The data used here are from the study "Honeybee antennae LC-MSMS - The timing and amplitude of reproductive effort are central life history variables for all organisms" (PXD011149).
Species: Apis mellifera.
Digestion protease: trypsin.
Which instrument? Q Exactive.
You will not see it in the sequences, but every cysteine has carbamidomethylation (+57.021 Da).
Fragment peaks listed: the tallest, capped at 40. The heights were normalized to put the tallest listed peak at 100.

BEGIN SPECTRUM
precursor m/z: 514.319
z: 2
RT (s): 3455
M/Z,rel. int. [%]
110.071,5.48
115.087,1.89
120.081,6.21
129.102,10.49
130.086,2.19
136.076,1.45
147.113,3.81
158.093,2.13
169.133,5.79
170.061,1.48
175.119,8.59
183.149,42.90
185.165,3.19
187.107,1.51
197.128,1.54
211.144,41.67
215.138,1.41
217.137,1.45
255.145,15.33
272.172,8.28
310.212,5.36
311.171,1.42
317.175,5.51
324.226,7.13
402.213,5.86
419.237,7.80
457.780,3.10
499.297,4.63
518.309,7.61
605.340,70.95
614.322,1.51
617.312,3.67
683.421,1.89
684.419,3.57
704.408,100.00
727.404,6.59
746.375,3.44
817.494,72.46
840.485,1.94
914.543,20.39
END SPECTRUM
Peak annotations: 175.12 -> y1 +R, 272.17 -> y2 +P, 419.24 -> y3 +F, 518.31 -> y4 +V, 605.34 -> y5 +S, 704.41 -> y6 +V, 817.49 -> y7 +L, 914.54 -> y8 +P, 457.78 -> y8 2+, 211.14 -> b2 +LP, 324.23 -> b3 +L, 158.09 -> y1-NH3, 255.15 -> y2-NH3, 402.21 -> y3-NH3, 183.15 -> a2, 187.11 -> int. VS, 310.21 -> int. PLV, 120.08 -> imm F
Plausible peptides:
- LPLVSVFPR	firm
Modified residues: none | Chemical formula: C50H82N12O11 | Calculated monoisotopic mass: 1026.6226 Da | Bond coverage: 8 of 8 | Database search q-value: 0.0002 | Organism: Apis mellifera | Neutral mass: 1026.623 Da | Residues the ladder does not order: none